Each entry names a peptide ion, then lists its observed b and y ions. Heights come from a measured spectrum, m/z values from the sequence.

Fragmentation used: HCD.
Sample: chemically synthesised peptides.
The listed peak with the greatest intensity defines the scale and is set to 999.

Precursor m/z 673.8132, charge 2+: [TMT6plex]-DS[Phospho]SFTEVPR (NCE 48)
175.119:999 <y1>
272.172:849 <y2>
345.197:759 <b1>
371.240:400 <y3>
500.283:80 <y4>
601.330:60 <y5>
748.399:30 <y6>
835.431:60 <y7>

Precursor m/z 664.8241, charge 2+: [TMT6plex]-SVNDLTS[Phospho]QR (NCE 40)
175.119:460 <y1>
303.178:170 <y2>
317.202:220 <b1>
416.271:110 <b2>
530.314:120 <b3>
645.341:999 <b4>
758.425:160 <b5>
859.472:20 <b6>

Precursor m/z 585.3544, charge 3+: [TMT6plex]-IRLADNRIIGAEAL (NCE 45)
132.102:999 <y1>
203.139:340 <y2>
250.181:244 <b2^2+>
306.723:11 <b3^2+>
342.242:53 <b4^2+>
343.254:138 <b1>
399.755:659 <b5^2+>
456.777:106 <b6^2+>
499.355:74 <b2>
534.827:202 <b7^2+>
591.369:53 <b8^2+>
647.911:53 <b9^2+>
676.422:202 <b10^2+>
683.477:32 <b4>
711.941:128 <b11^2+>
776.462:138 <b12^2+>
798.503:425 <b5>
912.546:64 <b6>
956.552:64 <y9>
1142.616:21 <y11>

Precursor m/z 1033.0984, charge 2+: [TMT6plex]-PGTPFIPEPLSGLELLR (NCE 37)
175.119:300 <y1>
288.203:40 <y2>
327.223:10 <b1>
384.244:410 <b2>
401.287:190 <y3>
485.292:799 <b3>
499.306:10 <y9^2+>
530.330:40 <y4>
643.414:30 <y5>
700.435:100 <y6>
729.413:649 <b5>
787.467:80 <y7>
841.480:40 <y15^2+>
842.497:599 <b6>
900.551:20 <y8>
939.550:10 <b7>
997.604:769 <y9>
1068.593:260 <b8>
1126.647:50 <y10>
1223.699:999 <y11>
1278.729:30 <b10>
1336.783:140 <y12>
1365.762:10 <b11>
1422.783:30 <b12>
1483.852:60 <y13>
1535.867:10 <b13>
1580.905:759 <y14>
1664.910:30 <b14>
1681.952:40 <y15>
1738.974:70 <y16>
1777.994:10 <b15>
1891.078:90 <b16>

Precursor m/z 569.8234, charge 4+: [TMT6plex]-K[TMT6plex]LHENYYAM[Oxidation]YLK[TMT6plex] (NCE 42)
279.862:30 <b3^3+>
294.218:40 <b1^2+>
322.876:80 <b4^3+>
350.760:60 <b2^2+>
360.890:360 <b5^3+>
376.276:889 <y1>
400.233:100 <y4^2+>
415.245:110 <b6^3+>
419.289:300 <b3^2+>
469.599:10 <b7^3+>
483.810:390 <b4^2+>
489.360:529 <y2>
540.832:999 <b5^2+>
587.428:50 <b1>
622.364:739 <b6^2+>
652.423:330 <y3>
700.512:20 <b2>
703.895:330 <b7^2+>
739.414:210 <b8^2+>
799.459:20 <y4>
812.932:20 <b9^2+>
837.571:10 <b3>
870.496:10 <y5>
1080.657:10 <b5>

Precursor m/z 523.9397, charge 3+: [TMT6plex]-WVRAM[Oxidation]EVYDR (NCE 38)
175.119:999 <y1>
290.146:50 <y2>
336.213:140 <b3^2+>
371.732:20 <b4^2+>
416.250:160 <b1>
445.249:30 <b5^2+>
453.209:220 <y3>
509.771:100 <b6^2+>
515.318:140 <b2>
552.278:240 <y4>
559.305:80 <b7^2+>
577.785:10 <y9^2+>
640.837:40 <b8^2+>
681.320:170 <y5>
698.350:170 <b9^2+>

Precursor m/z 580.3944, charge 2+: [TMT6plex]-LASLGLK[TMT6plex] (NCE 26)
343.254:879 <b1>
376.276:460 <y1>
414.291:529 <b2>
489.360:150 <y2>
501.323:360 <b3>
546.381:799 <y3>
614.407:529 <b4>
659.465:320 <y4>
671.429:230 <b5>
746.497:569 <y5>
784.513:330 <b6>
817.534:999 <y6>

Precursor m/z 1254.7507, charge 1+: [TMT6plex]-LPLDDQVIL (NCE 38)
343.254:999 <b1>
440.307:110 <b2>
553.391:90 <b3>
668.418:220 <b4>
783.445:420 <b5>
911.504:250 <b6>
912.504:10 <y8>
1010.572:70 <b7>
1123.656:20 <b8>

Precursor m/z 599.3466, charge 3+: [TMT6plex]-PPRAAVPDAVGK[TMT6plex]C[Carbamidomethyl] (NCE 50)
179.048:290 <y1>
290.692:749 <b3^2+>
326.211:240 <b4^2+>
327.223:200 <b1>
361.729:380 <b5^2+>
411.263:160 <b6^2+>
459.790:60 <b7^2+>
517.303:999 <b8^2+>
536.306:250 <y2>
552.822:70 <b9^2+>
580.377:120 <b3>
593.328:889 <y3>
651.414:100 <b4>
692.396:210 <y4>
722.451:170 <b5>
763.433:250 <y5>
821.519:90 <b6>
878.460:200 <y6>
975.513:120 <y7>
1033.599:460 <b8>
1104.636:80 <b9>
1260.726:20 <b11>

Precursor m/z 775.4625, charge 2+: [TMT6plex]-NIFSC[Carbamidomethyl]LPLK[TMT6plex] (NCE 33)
344.213:470 <b1>
376.276:470 <y1>
457.297:490 <b2>
489.360:40 <y2>
586.413:999 <y3>
604.366:290 <b3>
691.398:140 <b4>
699.497:160 <y4>
851.428:280 <b5>
859.527:110 <y5>
946.559:210 <y6>
964.512:330 <b6>
1061.565:20 <b7>
1093.628:220 <y7>
1174.649:60 <b8>
1206.712:60 <y8>

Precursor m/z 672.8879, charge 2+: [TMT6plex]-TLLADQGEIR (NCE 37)
175.119:410 <y1>
288.203:609 <y2>
331.218:320 <b1>
417.246:10 <y3>
444.302:340 <b2>
474.267:50 <y4>
557.386:360 <b3>
602.326:999 <y5>
628.423:230 <b4>
717.353:90 <y6>
743.450:679 <b5>
788.390:150 <y7>
871.509:100 <b6>
901.474:190 <y8>
928.530:160 <b7>
1014.558:220 <y9>
1057.573:300 <b8>

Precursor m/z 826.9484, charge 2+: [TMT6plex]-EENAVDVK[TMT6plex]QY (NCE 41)
182.081:10 <y1>
310.140:10 <y2>
359.213:330 <b1>
488.255:280 <b2>
602.298:470 <b3>
667.398:230 <y3>
672.382:60 <b8^2+>
673.335:450 <b4>
736.411:20 <b9^2+>
766.466:230 <y4>
772.404:210 <b5>
881.493:120 <y5>
887.431:999 <b6>
980.561:50 <y6>
986.499:160 <b7>
1051.599:30 <y7>
1165.641:20 <y8>